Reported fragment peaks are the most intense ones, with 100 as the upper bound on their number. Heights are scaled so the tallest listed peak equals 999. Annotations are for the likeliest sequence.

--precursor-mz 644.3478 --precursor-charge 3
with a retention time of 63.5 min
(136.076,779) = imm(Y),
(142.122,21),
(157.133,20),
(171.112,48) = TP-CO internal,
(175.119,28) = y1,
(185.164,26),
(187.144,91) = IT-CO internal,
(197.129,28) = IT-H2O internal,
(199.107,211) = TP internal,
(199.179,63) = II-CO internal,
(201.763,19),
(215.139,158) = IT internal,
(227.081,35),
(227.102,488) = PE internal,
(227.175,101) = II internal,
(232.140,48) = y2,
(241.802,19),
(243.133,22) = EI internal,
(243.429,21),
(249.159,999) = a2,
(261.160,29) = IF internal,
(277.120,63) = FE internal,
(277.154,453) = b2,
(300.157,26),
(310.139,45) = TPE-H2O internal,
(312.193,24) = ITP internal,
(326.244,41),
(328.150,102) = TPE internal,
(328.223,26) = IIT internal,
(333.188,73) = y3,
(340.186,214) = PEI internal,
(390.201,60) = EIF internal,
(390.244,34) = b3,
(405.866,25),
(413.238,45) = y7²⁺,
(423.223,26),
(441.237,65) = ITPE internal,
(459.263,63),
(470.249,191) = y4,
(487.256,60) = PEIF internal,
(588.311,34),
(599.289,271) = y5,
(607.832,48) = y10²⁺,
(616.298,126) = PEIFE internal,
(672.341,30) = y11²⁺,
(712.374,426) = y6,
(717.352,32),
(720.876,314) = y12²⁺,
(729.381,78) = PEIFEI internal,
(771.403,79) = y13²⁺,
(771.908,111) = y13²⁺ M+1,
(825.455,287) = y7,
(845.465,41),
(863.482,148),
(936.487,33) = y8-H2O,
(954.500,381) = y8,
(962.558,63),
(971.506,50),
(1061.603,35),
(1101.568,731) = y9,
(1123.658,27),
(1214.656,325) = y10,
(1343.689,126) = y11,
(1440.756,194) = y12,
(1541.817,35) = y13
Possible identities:
* YIITPEIFEILEHTGR 0.99
Modifications: none
Precursor mass error: +0.8 ppm
Matched intensity: 91%
Protein's organism: Pseudoramibacter alactolyticus
Neutral mass: 1930.022 Da
Residues the ladder does not order: Y1-I2

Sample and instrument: Species listed for the study: Anaerostipes caccae and Pseudoramibacter alactolyticus. Sample details: material: cells; time: mid-exponential phase. The proteins underwent trypsin digestion. Instrument: Q Exactive (fragmentation by HCD).